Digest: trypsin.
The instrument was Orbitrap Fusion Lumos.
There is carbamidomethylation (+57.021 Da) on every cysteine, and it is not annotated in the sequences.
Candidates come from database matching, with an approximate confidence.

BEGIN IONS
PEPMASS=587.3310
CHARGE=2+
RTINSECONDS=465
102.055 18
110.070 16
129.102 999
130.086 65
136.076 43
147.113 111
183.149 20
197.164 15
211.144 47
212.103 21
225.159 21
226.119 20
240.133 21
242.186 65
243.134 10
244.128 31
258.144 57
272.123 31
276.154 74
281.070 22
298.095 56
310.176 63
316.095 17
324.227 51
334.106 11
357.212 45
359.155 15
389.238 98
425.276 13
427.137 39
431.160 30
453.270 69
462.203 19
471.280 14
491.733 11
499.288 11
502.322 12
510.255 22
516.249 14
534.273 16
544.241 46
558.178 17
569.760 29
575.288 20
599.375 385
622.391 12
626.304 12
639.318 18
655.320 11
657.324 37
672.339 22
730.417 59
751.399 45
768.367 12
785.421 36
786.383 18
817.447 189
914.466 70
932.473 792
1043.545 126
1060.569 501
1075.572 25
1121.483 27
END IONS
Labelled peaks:
| m/z | ion |
|---|---|
| 147.113 | y1 +K |
| 276.154 | y2 +E |
| 389.238 | y3 +L |
| 502.322 | y4 +L |
| 599.375 | y5 +P |
| 730.417 | y6 +M |
| 817.447 | y7 +S |
| 932.473 | y8 +D |
| 1060.569 | y9 +K |
| 242.186 | b2 +IK |
| 357.212 | b3 +D |
| 575.288 | b5 +SM |
| 672.339 | b6 +P |
| 785.421 | b7 +L |
| 129.102 | y1-H2O |
| 130.086 | y1-NH3 |
| 258.144 | y2-H2O |
| 914.466 | y8-H2O |
| 1043.545 | y9-NH3 |
| 225.159 | b2-NH3 |
| 183.149 | internal-PL-CO |
| 211.144 | internal-PL |
| 243.134 | internal-LE |
| 244.128 | internal-KD |
| 316.095 | internal-DSM-H2O |
| 324.227 | internal-PLL |
| 334.106 | internal-DSM |
| 431.160 | internal-DSMP |
| 453.270 | internal-PLLE |
| 462.203 | internal-KDSM |
| 102.055 | immonium E |
Plausible peptides:
#1 IKDSMPLLEK, very strong, 99%
Modified residues: none